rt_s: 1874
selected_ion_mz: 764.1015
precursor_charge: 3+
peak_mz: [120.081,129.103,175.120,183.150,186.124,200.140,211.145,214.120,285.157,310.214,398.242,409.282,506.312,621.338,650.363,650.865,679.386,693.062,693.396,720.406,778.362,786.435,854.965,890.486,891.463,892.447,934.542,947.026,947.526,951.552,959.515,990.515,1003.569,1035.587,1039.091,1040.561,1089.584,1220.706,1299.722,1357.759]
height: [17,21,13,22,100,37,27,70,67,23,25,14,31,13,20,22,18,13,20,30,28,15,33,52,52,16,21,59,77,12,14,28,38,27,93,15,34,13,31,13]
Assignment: NVAIIAHVDHGKTTLVDALFR, 0.99
Modifications: none | Molecular formula: C103H168N30O29 | Theoretical neutral mass: 2289.2593 Da | Mass error: +10.2 ppm | Matched intensity: 67% | Species: Nitratidesulfovibrio vulgaris
Matched peaks:
120.081,immonium F
175.120,y1
186.124,a2
214.120,b2
285.157,b3
398.242,b4
506.312,y4
621.338,y5
679.386,y12(2+)
693.062,y19(3+)
693.396,y19(3+)+i
720.406,y6
786.435,y14(2+)
854.965,y15(2+)
890.486,y16(2+)
934.542,y8
947.026,y17(2+)
947.526,y17(2+)+i
1003.569,y18(2+)
1035.587,y9
1039.091,y19(2+)
1220.706,y11
1357.759,y12
Further peaks fit a co-eluting peptide: NLPIVVLSTEGQEK (2+, m/z 763.93): y7 778.362, y9 990.515, y10 1089.584, y12 1299.722

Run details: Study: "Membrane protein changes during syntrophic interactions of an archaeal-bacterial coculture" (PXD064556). Species listed for the study: Nitratidesulfovibrio vulgaris str. Hildenborough and Methanococcus maripaludis S2. Conditions of this sample: material: whole cells; medium: CCMA medium, anaerobic, 37 °C; time: stationary phase. enzyme=trypsin. For these measurements the instrument was Orbitrap Exploris 480 and fragmentation was done by HCD.